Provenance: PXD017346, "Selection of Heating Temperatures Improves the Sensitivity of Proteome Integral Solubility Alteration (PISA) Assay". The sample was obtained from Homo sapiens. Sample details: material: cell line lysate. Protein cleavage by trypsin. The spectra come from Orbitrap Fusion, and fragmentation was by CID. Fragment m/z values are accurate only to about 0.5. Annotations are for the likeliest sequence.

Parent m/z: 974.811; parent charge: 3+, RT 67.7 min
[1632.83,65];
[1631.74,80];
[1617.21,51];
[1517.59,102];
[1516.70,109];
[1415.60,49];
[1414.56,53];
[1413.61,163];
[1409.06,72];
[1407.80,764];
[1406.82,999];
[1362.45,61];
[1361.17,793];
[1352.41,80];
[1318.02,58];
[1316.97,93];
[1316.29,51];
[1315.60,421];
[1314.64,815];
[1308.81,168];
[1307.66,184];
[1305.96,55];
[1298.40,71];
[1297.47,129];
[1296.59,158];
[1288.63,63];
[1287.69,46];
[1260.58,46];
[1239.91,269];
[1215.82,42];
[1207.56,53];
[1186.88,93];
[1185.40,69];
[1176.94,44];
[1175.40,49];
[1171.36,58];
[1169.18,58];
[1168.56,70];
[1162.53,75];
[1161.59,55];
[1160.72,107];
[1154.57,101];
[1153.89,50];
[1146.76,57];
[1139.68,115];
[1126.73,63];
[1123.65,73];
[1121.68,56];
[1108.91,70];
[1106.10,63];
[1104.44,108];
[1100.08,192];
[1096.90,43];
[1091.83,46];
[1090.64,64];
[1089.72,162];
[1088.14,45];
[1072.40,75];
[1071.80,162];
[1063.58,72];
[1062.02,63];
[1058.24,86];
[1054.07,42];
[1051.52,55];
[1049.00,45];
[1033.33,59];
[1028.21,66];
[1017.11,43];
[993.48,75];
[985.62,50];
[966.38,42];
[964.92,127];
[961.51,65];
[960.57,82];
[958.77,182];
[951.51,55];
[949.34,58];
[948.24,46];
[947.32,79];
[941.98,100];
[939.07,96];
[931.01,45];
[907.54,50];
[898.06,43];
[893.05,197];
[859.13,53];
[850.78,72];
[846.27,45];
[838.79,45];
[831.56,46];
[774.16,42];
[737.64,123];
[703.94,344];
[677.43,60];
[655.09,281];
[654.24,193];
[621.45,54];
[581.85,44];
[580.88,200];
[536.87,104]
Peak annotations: 1162.53 = y10+, 1516.70 = y14+, 677.43 = b4+, 1089.72 = b8+, 1160.72 = b9+ +A, 580.88 = b9++, 1307.66 = b10+ +F, 1406.82 = b11+ +V, 703.94 = b11++, 1239.91 = b21++, 1296.59 = b22++ +L, 1090.64 = b8+ isotope, 1161.59 = b9+ isotope, 1308.81 = b10+ isotope, 1407.80 = b11+ isotope, 1517.59 = y14+ isotope
Peptide call: [TMT6plex]-IGYNPDTVAFVPISGWNGDNMLEPS - 0.85
Modified residues: a TMT 6/10/11-plex tag on the N-terminus | Backbone bonds with an ion: 8 of 24 | Measured neutral mass: 2921.411 Da